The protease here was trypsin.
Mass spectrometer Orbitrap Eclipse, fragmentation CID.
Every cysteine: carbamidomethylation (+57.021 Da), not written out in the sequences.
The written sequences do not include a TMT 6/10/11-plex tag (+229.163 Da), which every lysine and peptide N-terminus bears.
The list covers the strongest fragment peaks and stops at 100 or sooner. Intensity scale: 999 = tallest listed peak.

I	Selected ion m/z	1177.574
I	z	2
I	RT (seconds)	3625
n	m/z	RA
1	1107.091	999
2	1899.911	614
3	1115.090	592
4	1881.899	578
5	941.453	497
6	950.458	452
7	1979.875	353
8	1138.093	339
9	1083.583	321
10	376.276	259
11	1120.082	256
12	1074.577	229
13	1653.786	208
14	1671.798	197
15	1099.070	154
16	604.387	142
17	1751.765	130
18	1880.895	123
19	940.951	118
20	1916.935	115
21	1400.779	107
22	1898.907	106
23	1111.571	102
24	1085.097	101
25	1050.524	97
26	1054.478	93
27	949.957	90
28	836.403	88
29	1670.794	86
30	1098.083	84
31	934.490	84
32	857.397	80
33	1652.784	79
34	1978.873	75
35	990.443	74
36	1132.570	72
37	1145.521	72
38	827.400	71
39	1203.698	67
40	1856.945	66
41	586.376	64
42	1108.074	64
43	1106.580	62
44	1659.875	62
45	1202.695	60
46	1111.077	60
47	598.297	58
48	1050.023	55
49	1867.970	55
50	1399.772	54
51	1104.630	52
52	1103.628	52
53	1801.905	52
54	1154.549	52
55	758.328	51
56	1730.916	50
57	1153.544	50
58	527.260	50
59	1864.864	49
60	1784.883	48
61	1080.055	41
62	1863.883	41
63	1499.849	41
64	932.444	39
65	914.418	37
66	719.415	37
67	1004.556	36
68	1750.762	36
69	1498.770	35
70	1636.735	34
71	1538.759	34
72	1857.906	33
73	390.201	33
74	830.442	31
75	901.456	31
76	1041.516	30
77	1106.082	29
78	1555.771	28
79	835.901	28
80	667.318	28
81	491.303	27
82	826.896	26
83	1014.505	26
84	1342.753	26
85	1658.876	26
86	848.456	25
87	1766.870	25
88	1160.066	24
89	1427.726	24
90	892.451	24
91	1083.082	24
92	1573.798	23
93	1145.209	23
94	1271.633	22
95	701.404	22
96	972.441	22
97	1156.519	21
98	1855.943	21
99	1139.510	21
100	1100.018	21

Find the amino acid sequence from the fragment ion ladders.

At charge 2+, a precursor m/z of 1177.574 gives a neutral mass of 2353.133 Da.

From a start of water plus a proton (19.018), the y ions read from the C-terminal end:
y1 376.276: +357.258 = K(+229.16)
y2 491.303: +115.027 = D
y3 604.387: +113.084 = L/I
y4 719.415: +115.028 = D
y5 848.456: +129.041 = E
y6 1004.556: +156.100 = R
y7 1103.628: +99.072 = V
y8 1202.695: +99.067 = V
From the last y ion to the whole peptide (MH+): 1151.45 = a gap (residues unknown)

Starting from a proton (1.007), the b series reads from the N-terminus:
b1 390.201: +389.194 = C(+57.02) with the terminal +229.16
b2 527.260: +137.059 = H
b3 598.297: +71.037 = A
b4 758.328: +160.031 = C(+57.02)
b5 857.397: +99.069 = V
b6 914.418: +57.021 = G
b? 1750.762: +836.344 = a gap (residues unknown)
b? 1978.873: +228.111 = a gap that fits D + L/I, or E + V, or M + P (order open)
Interval from the last b ion to the full peptide (MH+ less H2O): 357.26 = K(+229.16)

b 914.418 plus y 1202.695 differs from the neutral mass plus two protons by 238.04 = a gap (residues unknown)

Partial sequence: CHACVG[gap 238.04]VVREDLDK. Leu and Ile weigh the same, so both are written L.

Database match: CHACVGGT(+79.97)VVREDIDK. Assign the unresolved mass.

238.04 Da is GT(+79.97), whose residues add up to 238.035.
Calculated mass 2353.133 Da; observed 2353.133 Da.

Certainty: very high
Explained peaks: 376.276 [y1], 390.201 [b1], 491.303 [y2], 527.260 [b2], 586.376 [y3-H2O], 598.297 [b3], 604.387 [y3], 701.404 [y4-H2O], 719.415 [y4], 758.328 [b4], 826.896 [b13-H3PO4++], 830.442 [y5-H2O], 848.456 [y5], 857.397 [b5], 914.418 [b6], 940.951 [b15-H3PO4++], 1004.556 [y6], 1054.478 [b8-H3PO4], 1103.628 [y7], 1104.630 [y7 isotope], 1153.544 [b9-H3PO4], 1154.549 [b9-H3PO4 isotope], 1202.695 [y8], 1203.698 [y8 isotope], 1342.753 [y10-H3PO4], 1399.772 [y11-H3PO4], 1652.784 [b13-H3PO4], 1658.876 [y13-H3PO4], 1750.762 [b13], 1880.895 [b15-H3PO4], 1978.873 [b15]